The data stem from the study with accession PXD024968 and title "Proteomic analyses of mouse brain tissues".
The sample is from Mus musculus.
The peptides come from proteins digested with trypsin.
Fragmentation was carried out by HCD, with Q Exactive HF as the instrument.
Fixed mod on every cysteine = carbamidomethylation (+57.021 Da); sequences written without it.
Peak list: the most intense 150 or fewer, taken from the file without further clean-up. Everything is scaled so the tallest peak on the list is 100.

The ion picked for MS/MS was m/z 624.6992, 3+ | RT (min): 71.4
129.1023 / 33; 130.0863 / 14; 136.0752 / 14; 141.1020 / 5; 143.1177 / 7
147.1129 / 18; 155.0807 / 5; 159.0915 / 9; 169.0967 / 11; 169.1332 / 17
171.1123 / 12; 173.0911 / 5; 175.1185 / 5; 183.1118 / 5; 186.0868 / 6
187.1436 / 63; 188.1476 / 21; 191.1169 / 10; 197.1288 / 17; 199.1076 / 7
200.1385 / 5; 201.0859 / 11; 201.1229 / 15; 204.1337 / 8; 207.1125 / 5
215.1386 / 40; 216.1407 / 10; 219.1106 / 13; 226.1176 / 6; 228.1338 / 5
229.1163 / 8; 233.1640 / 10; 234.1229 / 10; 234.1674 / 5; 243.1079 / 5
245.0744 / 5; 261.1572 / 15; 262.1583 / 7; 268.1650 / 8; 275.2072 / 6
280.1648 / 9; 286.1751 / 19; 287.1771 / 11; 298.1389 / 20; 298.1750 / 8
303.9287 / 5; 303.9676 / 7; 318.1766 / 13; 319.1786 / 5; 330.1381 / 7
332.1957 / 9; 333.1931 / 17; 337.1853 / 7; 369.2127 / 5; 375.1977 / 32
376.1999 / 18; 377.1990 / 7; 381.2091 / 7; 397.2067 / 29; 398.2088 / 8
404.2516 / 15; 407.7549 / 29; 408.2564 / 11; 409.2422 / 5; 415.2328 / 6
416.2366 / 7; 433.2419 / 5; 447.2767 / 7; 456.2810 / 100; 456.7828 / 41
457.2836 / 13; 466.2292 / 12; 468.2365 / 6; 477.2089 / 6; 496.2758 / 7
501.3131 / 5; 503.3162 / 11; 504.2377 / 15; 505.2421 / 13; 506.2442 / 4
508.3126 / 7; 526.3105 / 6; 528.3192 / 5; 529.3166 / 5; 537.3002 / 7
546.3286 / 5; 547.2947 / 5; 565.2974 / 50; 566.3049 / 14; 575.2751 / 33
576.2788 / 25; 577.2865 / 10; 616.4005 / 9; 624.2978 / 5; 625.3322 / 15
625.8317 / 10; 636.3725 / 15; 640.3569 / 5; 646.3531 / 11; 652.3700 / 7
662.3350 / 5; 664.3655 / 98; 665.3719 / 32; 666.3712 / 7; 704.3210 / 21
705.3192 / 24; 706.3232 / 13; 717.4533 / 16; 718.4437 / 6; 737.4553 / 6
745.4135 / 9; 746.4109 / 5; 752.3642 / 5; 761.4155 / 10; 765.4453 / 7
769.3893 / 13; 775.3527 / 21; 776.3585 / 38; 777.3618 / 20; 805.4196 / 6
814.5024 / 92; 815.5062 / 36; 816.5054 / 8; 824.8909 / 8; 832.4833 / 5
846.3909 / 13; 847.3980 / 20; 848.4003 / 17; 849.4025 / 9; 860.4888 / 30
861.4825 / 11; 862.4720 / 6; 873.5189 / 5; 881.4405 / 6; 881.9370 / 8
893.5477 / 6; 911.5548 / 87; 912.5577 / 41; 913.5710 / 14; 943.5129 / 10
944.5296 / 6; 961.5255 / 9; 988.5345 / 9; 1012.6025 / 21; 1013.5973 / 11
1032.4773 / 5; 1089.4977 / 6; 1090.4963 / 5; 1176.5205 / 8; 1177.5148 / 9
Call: VPAPAEVPVTPPTLVSGLK - almost certain, 99%
Chemical formula: C87H146N20O25
Monoisotopic mass: 1871.0768 Da
Mass error: -0.5 ppm
Explained intensity: 59%
Source protein: Titin (Ttn, A2ASS6)
Residues: 935-953
Fragment annotation: 129.10 y1-H2O, 130.09 y1-NH3, 141.10 int(PA-CO), 143.12 int(GL-CO), 147.11 y1, 169.10 int(PA), 169.13 a2, 171.11 int(GL), 173.09 int(AE-CO), 183.11 int(VT-H2O), 187.14 int(TL-CO), 188.15 int(TL-CO) isotope, 197.13 b2, 199.11 int(TP), 201.09 int(AE), 201.12 int(VT), 215.14 int(TL), 216.14 int(TL) isotope, 229.12 int(EV), 268.17 b3, 280.16 int(PVT-H2O), 298.14 int(PAE), 298.18 int(PVT), 337.19 int(PAPA), 397.21 int(PAEV), 398.21 int(PAEV) isotope, 404.25 y4, 407.75 y8++, 408.26 y8++ isotope, 409.24 int(PPTL), 447.28 y9-H2O++, 456.28 y9++, 456.78 y9++ isotope, 457.28 y9++ 2nd isotope, 466.23 int(PAPAE), 503.32 y5, 508.31 int(PPTLV), 537.30 a6, 565.30 b6, 566.30 b6 isotope, 616.40 y6, 636.37 a7, 646.35 b7-H2O, 664.37 b7, 665.37 b7 isotope, 666.37 b7 2nd isotope, 717.45 y7, 761.42 b8, 814.50 y8, 815.51 y8 isotope, 816.51 y8 2nd isotope, 860.49 b9, 893.55 y9-H2O, 911.55 y9, 912.56 y9 isotope, 943.51 b10-H2O, 961.53 b10, 1012.60 y10, 1013.60 y10 isotope